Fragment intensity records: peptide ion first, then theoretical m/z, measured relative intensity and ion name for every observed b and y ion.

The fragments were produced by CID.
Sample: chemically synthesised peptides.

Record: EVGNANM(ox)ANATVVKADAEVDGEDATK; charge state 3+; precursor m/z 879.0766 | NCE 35
286.14	1	b3+
319.20	3	y3+
368.16	2	y7++
400.18	3	b4+
417.70	2	y8++
434.22	4	y4+
471.22	4	b5+
517.74	2	y10++
563.27	1	y5+
575.25	2	y11++
585.26	1	b6+
610.77	2	y12++
620.29	17	y6+
674.82	25	y13++
708.35	4	b14++
724.35	32	y14++
732.30	5	b7+
735.32	31	y7+
743.87	3	b15++
773.88	12	y15++
801.38	11	b16++
803.34	50	b8+
824.41	20	y16++
834.38	22	y8+
836.90	13	b17++
859.93	41	y17++
901.42	1	b18++
917.38	28	b9+
952.47	44	y19++
963.43	16	y9+
988.42	3	b10+
1008.47	8	b20++
1025.98	39	y20++
1034.46	15	y10+
1036.98	3	b21++
1083.01	100	y21++
1089.46	3	b11+
1101.50	2	b22++
1118.52	45	y22++
1149.49	9	y11+
1159.02	4	b23++
1175.55	8	y23++
1188.53	4	b12+
1194.53	3	b24++
1204.06	41	y24++
1220.53	13	y12+
1245.06	1	b25++
1253.59	3	y25++
1287.60	3	b13+
1348.62	1	y13+
1415.69	1	b14+

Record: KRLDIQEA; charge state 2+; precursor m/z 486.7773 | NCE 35
219.10	7	y2+
285.20	4	b2+
313.70	4	b5++
347.16	6	y3+
377.73	20	b6++
398.29	2	b3+
442.25	100	b7++
460.24	10	y4+
513.31	34	b4+
575.27	1	y5+
626.40	21	b5+
688.35	2	y6+
754.46	65	b6+
844.45	4	y7+

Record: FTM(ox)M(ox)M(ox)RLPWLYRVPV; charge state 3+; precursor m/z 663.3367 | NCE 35
215.14	12	y2+
249.12	7	b2+
314.21	5	y3+
317.19	1	y5++
373.73	2	y6++
423.67	20	b6++
466.77	74	y7++
470.31	12	y4+
480.21	64	b7++
515.30	69	y8++
528.74	21	b8++
543.19	8	b4+
571.84	9	y9++
621.78	49	b9++
633.37	76	y5+
649.89	9	y10++
678.32	28	b10++
690.23	2	b5+
723.41	7	y11++
746.46	67	y6+
759.85	5	b11++
796.93	44	y12++
837.90	15	b12++
846.33	8	b6+
870.44	59	y13++
887.44	100	b13++
920.97	9	y14++
932.54	22	y7+
935.96	6	b14++
959.41	26	b7+
1029.59	83	y8+
1142.67	3	y9+

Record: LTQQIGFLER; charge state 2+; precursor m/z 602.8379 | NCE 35
175.12	2	y1+
215.14	3	b2+
304.16	8	y2+
343.20	3	b3+
367.71	1	y6++
417.25	18	y3+
471.26	15	b4+
495.77	33	y8++
546.30	15	y9++
564.31	15	y4+
584.34	45	b5+
621.34	100	y5+
641.36	6	b6+
734.42	29	y6+
788.43	7	b7+
862.48	27	y7+
901.51	6	b8+
990.54	14	y8+
1030.56	6	b9+

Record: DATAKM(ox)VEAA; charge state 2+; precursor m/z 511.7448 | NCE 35
161.09	7	y2+
187.07	3	b2+
288.12	3	b3+
290.13	3	y3+
359.16	3	b4+
367.18	2	b7++
389.20	2	y4+
418.71	13	y8++
431.70	23	b8++
454.23	12	y9++
467.22	100	b9++
487.25	12	b5+
536.24	1	y5+
634.29	2	b6+
664.33	6	y6+
733.35	12	b7+
735.37	6	y7+
836.42	3	y8+
862.40	35	b8+
933.43	4	b9+

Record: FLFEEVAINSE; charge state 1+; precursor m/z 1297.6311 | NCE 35
533.26	2	y5+
537.27	3	b4+
632.33	4	y6+
666.31	3	b5+
765.38	18	b6+
836.42	58	b7+
949.50	100	b8+
1037.48	6	y9+
1063.55	25	b9+
1150.58	43	b10+

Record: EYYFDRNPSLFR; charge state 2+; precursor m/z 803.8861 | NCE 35
293.11	2	b2+
322.19	4	y2+
435.27	3	y3+
437.69	5	b6++
445.25	100	y7++
456.18	2	b3+
502.77	2	y8++
522.30	3	y4+
576.30	4	y9++
586.75	2	b9++
603.24	1	b4+
619.36	32	y5+
657.83	4	y10++
716.83	9	b11++
718.27	3	b5+
733.40	22	y6+
739.36	73	y11++
874.37	8	b6+
889.50	4	y7+
988.42	18	b7+
1085.47	2	b8+
1172.50	3	b9+
1285.58	7	b10+
1432.65	12	b11+

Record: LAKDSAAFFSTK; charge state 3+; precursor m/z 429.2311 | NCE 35
147.11	1	y1+
157.12	4	b3++
185.13	6	b2+
241.63	14	y4++
248.16	3	y2+
293.66	19	b6++
313.22	3	b3+
315.17	91	y5++
329.18	43	b7++
335.19	34	y3+
350.69	40	y6++
386.21	2	y7++
402.72	26	b8++
476.25	6	b9++
482.26	100	y4+
515.28	3	b5+
519.77	2	b10++
551.28	21	y10++
570.29	1	b11++
586.32	59	b6+
629.33	76	y5+
657.36	54	b7+
700.37	29	y6+
804.43	10	b8+

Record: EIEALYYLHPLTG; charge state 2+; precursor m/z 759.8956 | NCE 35
243.13	3	b2+
372.18	2	b3+
387.22	28	y4+
443.21	11	b4+
524.28	33	y5+
538.79	27	y9++
556.30	22	b5+
574.31	1	y10++
637.37	30	y6+
638.83	13	y11++
671.86	6	b11++
695.37	3	y12++
719.36	31	b6+
722.38	18	b12++
800.43	76	y7+
882.42	20	b7+
963.49	100	y8+
995.51	34	b8+
1076.58	25	y9+
1132.57	38	b9+
1147.61	15	y10+
1276.66	11	y11+
1342.70	4	b11+

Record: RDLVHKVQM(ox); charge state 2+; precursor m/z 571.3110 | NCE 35
166.05	4	y1+
242.65	1	b4++
272.14	12	b2+
294.11	20	y2+
311.18	3	b5++
329.67	3	y5++
375.22	12	b6++
379.20	1	y6++
385.22	7	b3+
393.18	16	y3+
424.76	25	b7++
484.29	42	b4+
488.79	100	b8++
493.26	5	y8++
521.28	38	y4+
621.35	59	b5+
658.33	29	y5+
749.44	61	b6+
757.40	4	y6+
848.51	75	b7+
870.49	13	y7+
976.57	12	b8+
985.51	4	y8+

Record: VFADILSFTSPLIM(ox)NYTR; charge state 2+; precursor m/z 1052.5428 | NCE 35
318.18	1	b3+
433.21	5	b4+
439.23	2	y3+
546.29	15	b5+
553.27	12	y4+
555.78	2	y9++
606.31	4	y10++
659.38	20	b6+
679.84	3	y11++
700.31	34	y5+
723.36	4	y12++
746.41	20	b7+
779.90	5	y13++
813.39	12	y6+
836.44	10	y14++
893.48	39	b8+
926.48	5	y7+
929.47	4	y16++
994.52	30	b9+
1003.01	8	y17++
1023.53	93	y8+
1081.56	20	b10+
1110.56	74	y9+
1178.61	3	b11+
1211.61	100	y10+
1291.69	4	b12+
1358.68	88	y11+
1404.78	14	b13+
1445.71	67	y12+
1551.81	7	b14+
1558.79	28	y13+
1665.86	2	b15+
1671.88	3	y14+
1786.90	1	y15+
1828.92	4	b16+
1857.94	4	y16+
1929.97	4	b17+

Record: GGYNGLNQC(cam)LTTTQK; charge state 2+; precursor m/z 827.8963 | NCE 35
275.17	4	y2+
278.11	5	b3+
376.22	23	y3+
392.16	5	b4+
449.18	2	b5+
477.27	40	y4+
547.27	2	y9++
562.26	6	b6+
578.31	62	y5+
632.32	3	y11++
676.30	6	b7+
689.34	21	y12++
691.40	25	y6+
770.87	17	y13++
799.39	1	y14++
804.36	8	b8+
851.43	57	y7+
964.39	5	b9+
979.49	43	y8+
1077.48	18	b10+
1093.53	100	y9+
1178.53	14	b11+
1206.61	13	y10+
1263.64	39	y11+
1279.57	9	b12+
1377.68	3	y12+
1380.62	4	b13+
1508.68	6	b14+

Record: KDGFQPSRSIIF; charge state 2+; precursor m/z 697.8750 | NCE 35
244.13	4	b2+
279.17	3	y2+
337.17	3	b6++
448.22	4	b4+
458.74	3	b8++
479.29	1	y4+
502.25	4	b9++
558.79	55	b10++
576.28	11	b5+
615.34	100	b11++
633.83	1	y11++
635.39	2	y5+
673.33	2	b6+
722.42	2	y6+
760.36	1	b7+
819.47	64	y7+
916.46	3	b8+
947.53	10	y8+
1003.50	1	b9+
1094.60	2	y9+
1116.58	10	b10+
1151.62	15	y10+
1229.66	2	b11+
1266.65	16	y11+

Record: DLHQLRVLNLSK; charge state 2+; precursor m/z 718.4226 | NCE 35
234.14	9	y2+
347.23	7	y3+
366.18	10	b3+
431.75	4	b7++
461.27	14	y4+
488.29	6	b8++
494.24	11	b4+
535.84	2	y9++
545.31	42	b9++
574.36	8	y5+
601.85	36	b10++
604.37	44	y10++
607.32	8	b5+
645.37	30	b11++
660.91	100	y11++
673.42	9	y6+
763.42	7	b6+
829.53	13	y7+
862.49	7	b7+
942.61	16	y8+
975.57	29	b8+
1070.67	17	y9+
1089.62	17	b9+
1202.70	25	b10+
1207.73	1	y10+
1289.73	8	b11+